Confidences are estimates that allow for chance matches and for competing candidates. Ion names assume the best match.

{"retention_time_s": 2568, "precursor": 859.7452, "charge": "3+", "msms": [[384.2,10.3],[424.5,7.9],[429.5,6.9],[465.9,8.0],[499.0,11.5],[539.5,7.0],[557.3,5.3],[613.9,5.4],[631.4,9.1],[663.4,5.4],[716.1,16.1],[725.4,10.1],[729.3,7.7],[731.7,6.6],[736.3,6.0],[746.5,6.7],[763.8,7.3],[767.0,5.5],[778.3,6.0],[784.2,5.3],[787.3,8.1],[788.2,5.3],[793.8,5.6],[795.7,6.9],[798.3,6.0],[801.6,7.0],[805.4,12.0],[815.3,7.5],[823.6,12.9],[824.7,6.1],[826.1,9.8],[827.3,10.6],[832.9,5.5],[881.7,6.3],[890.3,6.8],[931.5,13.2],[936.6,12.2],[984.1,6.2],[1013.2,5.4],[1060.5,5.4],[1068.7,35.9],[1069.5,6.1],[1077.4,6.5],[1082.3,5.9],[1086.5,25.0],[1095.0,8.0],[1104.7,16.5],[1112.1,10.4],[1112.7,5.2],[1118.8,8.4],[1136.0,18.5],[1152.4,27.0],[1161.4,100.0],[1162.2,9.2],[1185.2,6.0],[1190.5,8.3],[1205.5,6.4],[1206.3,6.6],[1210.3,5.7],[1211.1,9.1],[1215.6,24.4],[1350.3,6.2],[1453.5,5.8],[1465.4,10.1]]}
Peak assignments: y5 (716.1), y6 +V (815.3), y9 +PEA (1112.1), y15++ (890.3), y18++ +PIF (1068.7), y19++ +A (1104.7), y20++ +N (1161.4), y21++ +V (1211.1), b7 (798.3), b12 (1350.3), b13 +D (1465.4), b17++ (931.5), b19++ +M(ox)Y (1086.5), b20++ +V (1136.0), b21++ +C(cam) (1215.6), y10-NH3 (1210.3), y20-H2O++ (1152.4)
Candidate sequences:
* (cam)-VVNAPIFHVNSDDPEAVM(ox)YVC(cam)K 70%

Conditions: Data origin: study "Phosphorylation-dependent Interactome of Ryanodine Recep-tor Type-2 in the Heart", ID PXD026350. Biological source: Mus musculus. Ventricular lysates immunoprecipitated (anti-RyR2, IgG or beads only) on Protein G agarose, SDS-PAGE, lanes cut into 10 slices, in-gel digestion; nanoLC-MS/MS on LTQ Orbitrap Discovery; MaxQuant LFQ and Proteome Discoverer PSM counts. Sample conditions: material: heart ventricle lysate. Proteins were proteolysed with trypsin. Fragmentation: CID; instrument: LTQ Orbitrap Discovery. Low-resolution MS/MS; allow 0.5 m/z on fragment masses.